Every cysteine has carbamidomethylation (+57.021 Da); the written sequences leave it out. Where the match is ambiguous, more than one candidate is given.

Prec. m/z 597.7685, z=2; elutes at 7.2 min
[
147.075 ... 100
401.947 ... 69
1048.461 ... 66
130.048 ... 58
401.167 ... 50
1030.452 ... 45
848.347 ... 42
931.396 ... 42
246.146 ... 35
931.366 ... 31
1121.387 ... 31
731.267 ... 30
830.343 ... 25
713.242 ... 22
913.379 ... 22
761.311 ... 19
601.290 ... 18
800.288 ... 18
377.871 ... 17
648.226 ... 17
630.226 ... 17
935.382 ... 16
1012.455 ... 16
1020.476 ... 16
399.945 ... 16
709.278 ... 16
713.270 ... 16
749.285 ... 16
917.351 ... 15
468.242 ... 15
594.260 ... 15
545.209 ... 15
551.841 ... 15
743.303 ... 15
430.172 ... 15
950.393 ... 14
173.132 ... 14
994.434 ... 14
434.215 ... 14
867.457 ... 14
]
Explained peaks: 147.075 (y1 +Q), 246.146 (y2 +V), 594.260 (y5 +CST), 709.278 (y6 +D), 994.434 (y9 +PST), 601.290 (b6), 761.311 (b7 +C), 848.347 (b8 +S), 1048.461 (b10 +TV), 130.048 (y1-NH3), 468.242 (b5-H2O), 743.303 (b7-H2O), 830.343 (b8-H2O), 931.396 (b9-H2O), 1030.452 (b10-H2O), 173.132 (a2), 401.167 (PSTD internal)
Candidate peptides:
- ISPSTDCSTVQ 0.99
Mods: only the fixed ones; Calculated mass: 1193.5234 Da; Precursor mass error: -0.8 ppm; Intensity explained: 56%; Cleavages seen: 7 of 10; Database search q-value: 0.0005; Order taken from the database: I1-S2, P3-T5

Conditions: Protein cleavage by trypsin. Spectrometer: TripleTOF 5600.